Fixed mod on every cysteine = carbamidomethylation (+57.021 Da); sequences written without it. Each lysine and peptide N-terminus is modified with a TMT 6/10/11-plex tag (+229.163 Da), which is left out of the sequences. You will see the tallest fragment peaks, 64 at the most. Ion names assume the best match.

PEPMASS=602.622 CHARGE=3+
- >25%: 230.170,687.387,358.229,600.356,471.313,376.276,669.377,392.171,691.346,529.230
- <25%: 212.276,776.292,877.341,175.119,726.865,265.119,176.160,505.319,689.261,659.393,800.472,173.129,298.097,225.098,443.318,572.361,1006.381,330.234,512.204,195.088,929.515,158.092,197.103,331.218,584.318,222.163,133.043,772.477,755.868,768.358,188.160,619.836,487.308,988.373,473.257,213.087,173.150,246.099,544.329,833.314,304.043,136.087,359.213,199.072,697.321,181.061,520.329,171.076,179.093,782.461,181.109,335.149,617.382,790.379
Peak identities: 175.119: y1, 335.149: y2, 392.171: y3, 529.230: y4, 265.119: y4^2+, 689.261: y5, 776.292: y6, 877.341: y7, 1006.381: y8, 358.229: b1, 471.313: b2, 600.356: b3, 687.387: b4, 800.472: b5, 929.515: b6, 158.092: y1-NH3, 512.204: y4-NH3, 988.373: y8-H2O, 669.377: b4-H2O, 782.461: b5-H2O, 330.234: a1, 443.318: a2, 572.361: a3, 659.393: a4, 772.477: a5, 195.088: internal HG, 298.097: internal CH, 133.043: imm C(cam), 230.170: whole tag
First choice: QIESIETSCHGCR - 99%
Modified residues: only the fixed ones
Molecular formula: C69[13C]4H121N22[15N]O26S2
Monoisotopic mass: 1804.8399 Da
Source protein: E3 ubiquitin-protein ligase RNF114 (Rnf114, Q9ET26)
Protein positions: 84-96

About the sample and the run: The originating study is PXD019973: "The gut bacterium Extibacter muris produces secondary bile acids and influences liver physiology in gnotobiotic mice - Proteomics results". The specimen is from Mus musculus. Sample conditions: material: liver. For digestion, trypsin was used. The mass spectrometer was Q Exactive HF.